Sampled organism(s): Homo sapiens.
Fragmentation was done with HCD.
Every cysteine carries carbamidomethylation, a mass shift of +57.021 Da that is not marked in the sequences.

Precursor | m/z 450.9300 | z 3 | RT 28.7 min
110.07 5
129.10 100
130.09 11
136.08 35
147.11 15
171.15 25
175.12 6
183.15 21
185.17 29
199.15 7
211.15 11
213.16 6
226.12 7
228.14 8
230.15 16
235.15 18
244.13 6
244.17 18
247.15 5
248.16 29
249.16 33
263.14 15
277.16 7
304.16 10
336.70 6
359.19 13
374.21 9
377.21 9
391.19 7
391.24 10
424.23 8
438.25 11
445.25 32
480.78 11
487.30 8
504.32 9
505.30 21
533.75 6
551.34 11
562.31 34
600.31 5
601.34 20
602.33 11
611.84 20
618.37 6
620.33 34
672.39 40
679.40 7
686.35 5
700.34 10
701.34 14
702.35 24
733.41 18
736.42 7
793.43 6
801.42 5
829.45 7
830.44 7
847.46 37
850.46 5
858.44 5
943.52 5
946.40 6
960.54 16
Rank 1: KVYINLDKETK (prob. 99%)
Mass error: +9.4 ppm | Explained intensity: 67% | Taxon: Homo sapiens | Residues the ladder does not order: none
Labelled peaks: 129.10 (y1-H2O); 130.09 (y1-NH3); 136.08 (immonium Y); 147.11 (y1); 211.15 (b2-NH3); 228.14 (internal-IN); 230.15 (y2-H2O); 235.15 (internal-VY-CO); 244.13 (internal-DK); 248.16 (y2); 249.16 (internal-YI-CO); 263.14 (internal-VY); 277.16 (internal-YI); 359.19 (y3-H2O); 374.21 (b3-NH3); 377.21 (y3); 391.24 (b3); 424.23 (y7^2); 445.25 (parent-NH3^3); 480.78 (y8^2); 487.30 (b4-NH3); 504.32 (b4); 505.30 (y4); 562.31 (y9^2); 601.34 (b5-NH3); 602.33 (y5-H2O); 611.84 (y10^2); 618.37 (b5); 620.33 (y5); 733.41 (y6); 829.45 (b7-NH3); 830.44 (y7-NH3); 847.46 (y7); 943.52 (y8-NH3); 960.54 (y8)